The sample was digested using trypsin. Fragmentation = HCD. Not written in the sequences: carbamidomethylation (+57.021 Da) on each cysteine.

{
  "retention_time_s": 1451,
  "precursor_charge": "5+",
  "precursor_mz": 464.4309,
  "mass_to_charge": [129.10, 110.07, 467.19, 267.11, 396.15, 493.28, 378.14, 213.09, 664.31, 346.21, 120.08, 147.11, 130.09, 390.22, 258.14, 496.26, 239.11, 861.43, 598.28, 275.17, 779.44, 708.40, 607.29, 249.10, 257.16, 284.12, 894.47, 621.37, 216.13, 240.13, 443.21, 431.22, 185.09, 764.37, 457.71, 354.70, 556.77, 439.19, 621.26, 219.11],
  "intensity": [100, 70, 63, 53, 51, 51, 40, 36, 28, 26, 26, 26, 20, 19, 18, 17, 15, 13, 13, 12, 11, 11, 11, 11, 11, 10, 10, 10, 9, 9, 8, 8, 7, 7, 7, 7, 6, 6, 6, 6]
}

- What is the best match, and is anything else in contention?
  1) HEEAPGHRPTTNPN(deam)ASKFAQK (confident, 99%)

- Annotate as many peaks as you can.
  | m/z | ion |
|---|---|
| 129.10 | y1-H2O |
| 110.07 | Imm-H |
| 467.19 | b4 |
| 267.11 | b2 |
| 396.15 | b3 |
| 493.28 | y4 |
| 378.14 | b3-H2O |
| 213.09 | internal PN(deam) |
| 664.31 | b12(2+) |
| 346.21 | y3 |
| 120.08 | Imm-F |
| 147.11 | y1 |
| 130.09 | y1-NH3 |
| 390.22 | y7(2+) |
| 258.14 | y2-NH3 |
| 496.26 | y9(2+) |
| 239.11 | a2 |
| 598.28 | b11-H2O(2+) |
| 275.17 | y2 |
| 779.44 | y7 |
| 708.40 | y6 |
| 607.29 | b11(2+) |
| 249.10 | b2-H2O |
| 257.16 | y2-H2O |
| 284.12 | internal PN(deam)A |
| 894.47 | y8 |
| 621.37 | y5 |
| 216.13 | internal SK |
| 443.21 | b12(3+) |
| 185.09 | internal PN(deam)-CO |
| 457.71 | b8(2+) |
| 354.70 | y6(2+) |
| 556.77 | b10(2+) |
| 439.19 | a4 |
| 621.26 | b6 |
| 219.11 | internal FA |

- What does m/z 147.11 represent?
  m/z 147.11, ion y1, the last residue (K), charge 1+.

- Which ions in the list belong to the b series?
  b2, b3, b4, b6, b8, b10, b11 and b12.

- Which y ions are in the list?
  y1, y2, y3, y4, y5, y6, y7, y8 and y9.

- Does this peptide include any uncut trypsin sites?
  The missed-cleavage count is 1, with no cut after K17.